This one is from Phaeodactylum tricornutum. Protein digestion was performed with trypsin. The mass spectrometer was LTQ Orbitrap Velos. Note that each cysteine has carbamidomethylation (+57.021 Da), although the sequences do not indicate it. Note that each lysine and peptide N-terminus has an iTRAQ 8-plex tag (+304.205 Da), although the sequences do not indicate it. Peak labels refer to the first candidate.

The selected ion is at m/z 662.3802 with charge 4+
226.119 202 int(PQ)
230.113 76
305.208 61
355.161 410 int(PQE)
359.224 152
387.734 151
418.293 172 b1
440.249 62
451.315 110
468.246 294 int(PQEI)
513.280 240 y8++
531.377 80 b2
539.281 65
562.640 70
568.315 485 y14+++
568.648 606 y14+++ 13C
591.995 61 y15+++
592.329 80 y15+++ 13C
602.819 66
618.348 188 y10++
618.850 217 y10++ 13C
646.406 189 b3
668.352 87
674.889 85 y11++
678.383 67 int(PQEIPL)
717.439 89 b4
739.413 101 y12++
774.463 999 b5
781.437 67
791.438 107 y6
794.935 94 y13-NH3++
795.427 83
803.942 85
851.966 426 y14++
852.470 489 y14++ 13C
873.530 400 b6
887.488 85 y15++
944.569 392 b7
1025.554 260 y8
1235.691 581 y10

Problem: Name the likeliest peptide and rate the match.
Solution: LLDAGVAPQEIPLPHEFLINR
Estimated confidence: 0.99

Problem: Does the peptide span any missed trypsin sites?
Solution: None present.